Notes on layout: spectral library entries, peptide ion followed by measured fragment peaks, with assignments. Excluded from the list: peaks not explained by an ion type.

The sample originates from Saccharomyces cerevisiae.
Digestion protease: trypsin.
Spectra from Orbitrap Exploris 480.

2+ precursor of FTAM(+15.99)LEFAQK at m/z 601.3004
120.081	999	imm(F)
129.103	246	y1-H2O
130.087	109	y1-NH3
147.113	191	y1
219.081	170	int AM(+15.99)
221.127	509	a2
231.112	518	b2-H2O
249.125	158	b2
257.162	142	y2-H2O
275.174	111	y2
302.151	285	b3-H2O
346.209	166	y3
493.277	228	y4
622.325	192	y5
735.405	362	y6
882.433	167	y7
889.478	259	y8-CH4SO
953.469	192	y8
Confidence in the match: firm